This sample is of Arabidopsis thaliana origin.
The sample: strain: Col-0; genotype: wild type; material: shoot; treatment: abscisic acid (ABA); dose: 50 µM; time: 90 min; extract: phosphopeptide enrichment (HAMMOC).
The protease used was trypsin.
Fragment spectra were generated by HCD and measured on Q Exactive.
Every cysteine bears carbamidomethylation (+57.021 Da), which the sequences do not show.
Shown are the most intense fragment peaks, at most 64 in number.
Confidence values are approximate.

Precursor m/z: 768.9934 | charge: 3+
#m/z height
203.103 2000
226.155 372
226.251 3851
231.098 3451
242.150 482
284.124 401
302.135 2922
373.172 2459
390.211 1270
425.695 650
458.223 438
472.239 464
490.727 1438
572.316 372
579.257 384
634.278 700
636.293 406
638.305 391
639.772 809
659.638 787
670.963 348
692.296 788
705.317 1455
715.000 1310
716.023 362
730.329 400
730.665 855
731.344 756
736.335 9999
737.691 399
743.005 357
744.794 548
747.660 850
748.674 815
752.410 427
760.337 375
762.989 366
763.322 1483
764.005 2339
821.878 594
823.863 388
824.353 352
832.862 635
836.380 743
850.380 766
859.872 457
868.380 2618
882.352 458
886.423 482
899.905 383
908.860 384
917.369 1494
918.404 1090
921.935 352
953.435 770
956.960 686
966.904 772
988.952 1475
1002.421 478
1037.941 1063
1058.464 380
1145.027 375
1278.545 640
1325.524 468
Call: TEAAVAEEKS(+79.97)NDM(+15.99)KAEDTNR (prob. 99%)
PTMs: phosphorylation on S10 and oxidation on M13
Chemical formula: C87H146N27O42PS
Calculated mass: 2303.9577 Da
Precursor mass error: +0.3 ppm
Intensity explained: 64%
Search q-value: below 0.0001
Marked peaks: {"y3": 390.211, "y5": 634.278, "y6": 705.317, "y8++": 490.727, "y15++": 917.369, "y16++": 966.904, "y17++": 1002.421, "y18++": 1037.941, "y18+++": 692.296, "b2": 231.098, "b3": 302.135, "b4": 373.172, "b5": 472.239, "b12": 1325.524, "y11-H3PO4": 1278.545, "y11-H3PO4++": 639.772, "y14-H3PO4++": 832.862, "y15-H3PO4++": 868.380, "y15-NH3++": 908.860, "y17-H3PO4++": 953.435, "y18-H3PO4++": 988.952, "b3-H2O": 284.124, "a2": 203.103, "p-H3PO4+++": 736.335, "p-CH4SO+++": 747.660, "p-H2O+++": 762.989, "p-NH3+++": 763.322, "int(AAV)": 242.150, "int(AEEK)": 458.223}